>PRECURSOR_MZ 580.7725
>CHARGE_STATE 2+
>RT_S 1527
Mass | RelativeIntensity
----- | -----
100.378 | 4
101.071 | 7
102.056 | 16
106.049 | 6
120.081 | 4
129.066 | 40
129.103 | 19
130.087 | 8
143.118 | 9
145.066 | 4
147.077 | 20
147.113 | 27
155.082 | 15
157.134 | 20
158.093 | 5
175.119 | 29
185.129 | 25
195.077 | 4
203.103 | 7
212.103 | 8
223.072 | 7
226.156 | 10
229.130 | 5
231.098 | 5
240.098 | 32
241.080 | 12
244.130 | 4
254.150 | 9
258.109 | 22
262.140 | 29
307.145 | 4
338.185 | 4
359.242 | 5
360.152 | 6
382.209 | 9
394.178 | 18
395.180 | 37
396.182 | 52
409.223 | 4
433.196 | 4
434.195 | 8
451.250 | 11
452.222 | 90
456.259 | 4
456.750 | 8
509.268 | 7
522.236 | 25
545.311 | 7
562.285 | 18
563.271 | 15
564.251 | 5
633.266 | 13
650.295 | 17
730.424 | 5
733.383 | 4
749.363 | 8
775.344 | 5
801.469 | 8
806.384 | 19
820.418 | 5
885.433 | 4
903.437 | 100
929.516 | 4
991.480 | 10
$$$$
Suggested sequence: EQPGVQGASC[Carbamidomethyl]K
P(correct): 99%
Runners-up: none in contention
Elemental formula: C46H77N15O18S; Calculated mass: 1159.5292 Da; Error: +1.1 ppm; Matched intensity: 58%; Protein: tRNA (cytidine(32)/guanosine(34)-2'-O)-methyltransferase (FTSJ1, A0A8V0X797); Observed mass: 1159.530 Da; Order taken from the database: E1-Q2, G7-A8
What each peak is: [(101.071, "immonium Q"), (102.056, "a1"), (129.066, "int. GA"), (129.103, "y1-H2O"), (130.087, "y1-NH3"), (147.113, "y1"), (155.082, "int. PG"), (240.098, "b2-H2O"), (241.080, "b2-NH3"), (254.150, "int. PGV"), (258.109, "b2"), (307.145, "y2"), (382.209, "int. QPGV"), (394.178, "y3"), (395.180, "y8-NH3 2+"), (452.222, "y9 2+"), (522.236, "y5"), (633.266, "y6-NH3"), (650.295, "y6"), (749.363, "y7"), (806.384, "y8"), (885.433, "y9-H2O"), (903.437, "y9")]

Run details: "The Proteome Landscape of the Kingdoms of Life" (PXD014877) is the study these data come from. Digestion protease: trypsin. The measurements used Q Exactive as the mass spectrometer and HCD for fragmentation.